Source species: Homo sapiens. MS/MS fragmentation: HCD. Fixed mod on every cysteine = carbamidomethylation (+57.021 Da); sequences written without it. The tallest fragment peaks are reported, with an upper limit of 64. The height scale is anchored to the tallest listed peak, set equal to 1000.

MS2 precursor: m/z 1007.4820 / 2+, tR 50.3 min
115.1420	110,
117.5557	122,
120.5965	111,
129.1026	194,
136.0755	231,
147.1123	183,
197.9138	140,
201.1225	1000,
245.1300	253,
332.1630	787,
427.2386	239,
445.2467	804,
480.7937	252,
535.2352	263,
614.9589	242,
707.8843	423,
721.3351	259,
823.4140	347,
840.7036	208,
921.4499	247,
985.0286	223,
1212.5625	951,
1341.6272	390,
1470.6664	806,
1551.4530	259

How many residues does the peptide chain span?
The peptide is 19 residues long.

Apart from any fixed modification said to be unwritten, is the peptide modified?
Negative.

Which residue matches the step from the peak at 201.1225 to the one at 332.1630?
Observed 131.0405, residue mass 131.0405, matched to methionine (M).

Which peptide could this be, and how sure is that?
SIMLVEEGFSVTSVDASDK
Confidence in the match: good, 90%

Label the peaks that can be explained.
147.1123 [y1], 535.2352 [y5], 721.3351 [y7], 921.4499 [y9], 1212.5625 [y12], 1470.6664 [y14], 201.1225 [b2], 332.1630 [b3], 445.2467 [b4], 129.1026 [y1-18], 427.2386 [b4-18], 245.1300 [internal IM]